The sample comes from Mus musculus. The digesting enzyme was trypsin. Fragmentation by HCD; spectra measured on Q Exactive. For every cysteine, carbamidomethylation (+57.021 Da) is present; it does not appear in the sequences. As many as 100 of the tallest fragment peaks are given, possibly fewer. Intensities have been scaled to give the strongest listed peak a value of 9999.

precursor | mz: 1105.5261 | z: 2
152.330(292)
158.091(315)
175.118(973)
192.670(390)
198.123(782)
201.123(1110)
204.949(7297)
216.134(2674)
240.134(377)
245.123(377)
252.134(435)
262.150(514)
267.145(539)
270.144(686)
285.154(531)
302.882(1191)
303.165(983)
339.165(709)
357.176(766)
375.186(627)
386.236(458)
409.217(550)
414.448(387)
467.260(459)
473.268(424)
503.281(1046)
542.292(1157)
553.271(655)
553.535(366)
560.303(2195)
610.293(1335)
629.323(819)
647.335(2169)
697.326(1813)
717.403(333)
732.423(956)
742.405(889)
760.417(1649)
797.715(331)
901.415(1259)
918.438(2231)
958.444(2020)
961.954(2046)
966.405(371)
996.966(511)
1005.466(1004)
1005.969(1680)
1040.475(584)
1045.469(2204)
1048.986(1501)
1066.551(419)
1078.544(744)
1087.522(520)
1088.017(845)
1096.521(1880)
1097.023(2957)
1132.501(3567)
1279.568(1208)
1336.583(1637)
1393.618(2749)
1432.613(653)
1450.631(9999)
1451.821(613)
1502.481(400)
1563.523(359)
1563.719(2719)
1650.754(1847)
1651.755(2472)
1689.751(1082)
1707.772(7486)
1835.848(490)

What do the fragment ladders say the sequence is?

With m/z 1105.5261 and charge 2+, the precursor has a neutral mass of 2209.038 Da.

Here is the y series, read from the C-terminus and starting from water plus a proton (19.018):
y1 175.118: +156.100 = R
y2 262.150: +87.032 = S
y3 409.217: +147.067 = F
y5 553.271: +144.054 = a gap that may be G + S (this step gives no order)
y6 610.293: +57.022 = G
y7 697.326: +87.033 = S
y9 901.415: +204.089 = a gap that may be F + G (this step gives no order)
y10 958.444: +57.029 = G
y11 1045.469: +87.025 = S
y12 1132.501: +87.032 = S
y13 1279.568: +147.067 = F
y14 1336.583: +57.015 = G
y15 1393.618: +57.035 = G
y16 1450.631: +57.013 = G
y17 1563.719: +113.088 = L/I
y18 1650.754: +87.035 = S
y19 1707.772: +57.018 = G
y20 1835.848: +128.076 = K
Mass difference, last y ion to MH+: 374.20 = a stretch that the mass alone does not identify

b ions in order from the N-terminus, measured from a proton (1.007):
b2 201.123: +200.116 = a gap that may be L/I + S, or T + V (this step gives no order)
b4 375.186: +174.063 = tentatively S + S
b5 503.281: +128.095 = K
b6 560.303: +57.022 = G
b7 647.335: +87.032 = S
b8 760.417: +113.082 = L/I
b ion 1078.544: +318.127 = a stretch that the mass alone does not identify

Partial sequence: <200.116><174.063>KGSLGGGFSSG<204.089>SG<144.054>FSR. Any L could be I.

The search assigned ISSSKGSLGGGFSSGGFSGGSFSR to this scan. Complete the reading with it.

IS accounts for the 200.116 gap (calc. 200.116).
SS accounts for the 174.063 gap (calc. 174.064).
GF accounts for the 204.089 gap (calc. 204.090).
GS accounts for the 144.054 gap (calc. 144.053).
Calculated mass 2209.040 Da; observed 2209.038 Da.

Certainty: 99%
Annotation: 158.091 [y1-17]; 175.118 [y1]; 198.123 [SK-18 internal]; 201.123 [b2]; 216.134 [SK internal]; 245.123 [y2-17]; 262.150 [y2]; 270.144 [b3-18]; 285.154 [LGGG internal]; 303.165 [SSK internal]; 357.176 [b4-18]; 375.186 [b4]; 386.236 [KGSL internal]; 409.217 [y3]; 503.281 [b5]; 542.292 [b6-18]; 553.271 [y5]; 560.303 [b6]; 610.293 [y6]; 629.323 [b7-18]; 647.335 [b7]; 697.326 [y7]; 732.423 [a8]; 742.405 [b8-18]; 760.417 [b8]; 901.415 [y9]; 918.438 [y20^2+]; 958.444 [y10]; 961.954 [y21^2+]; 996.966 [y22-17^2+]; 1005.466 [y22^2+]; 1005.969 [y22^2+ isotope]; 1040.475 [y23-17^2+]; 1045.469 [y11]; 1048.986 [y23^2+]; 1078.544 [b12]; 1096.521 [precursor-18^2+]; 1097.023 [precursor-17^2+]; 1132.501 [y12]; 1279.568 [y13]; 1336.583 [y14]; 1393.618 [y15]; 1432.613 [y16-18]; 1450.631 [y16]; 1563.719 [y17]; 1650.754 [y18]; 1651.755 [y18 isotope]; 1689.751 [y19-18]; 1707.772 [y19]; 1835.848 [y20]